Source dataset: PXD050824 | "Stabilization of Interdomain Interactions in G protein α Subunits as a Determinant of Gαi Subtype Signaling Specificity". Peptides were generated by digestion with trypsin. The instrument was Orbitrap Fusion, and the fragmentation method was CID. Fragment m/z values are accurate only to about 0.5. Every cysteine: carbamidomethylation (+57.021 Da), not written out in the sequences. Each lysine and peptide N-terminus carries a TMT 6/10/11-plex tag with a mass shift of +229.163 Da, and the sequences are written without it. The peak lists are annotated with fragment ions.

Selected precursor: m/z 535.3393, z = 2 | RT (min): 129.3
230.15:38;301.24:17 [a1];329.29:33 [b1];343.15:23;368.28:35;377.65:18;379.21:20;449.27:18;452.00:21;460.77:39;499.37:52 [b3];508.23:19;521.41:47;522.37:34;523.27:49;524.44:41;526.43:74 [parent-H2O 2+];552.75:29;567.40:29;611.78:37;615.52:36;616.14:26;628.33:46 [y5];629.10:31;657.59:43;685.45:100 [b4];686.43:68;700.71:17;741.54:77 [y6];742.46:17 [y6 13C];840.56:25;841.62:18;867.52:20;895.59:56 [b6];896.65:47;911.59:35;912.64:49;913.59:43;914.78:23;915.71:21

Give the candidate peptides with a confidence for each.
{"VLGWPLR": "98%"}

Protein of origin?
Isoform 2 of [F-actin]-monooxygenase MICAL2 (MICAL2, O94851-2), residues 703 to 709; number of other genes with the same peptide: 1.

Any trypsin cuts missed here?
Zero missed sites.

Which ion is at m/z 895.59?
The peak at m/z 895.59 comes from b6, that is, the first 6 residues (VLGWPL), charge 1+.

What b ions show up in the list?
b1, b3, b4 and b6.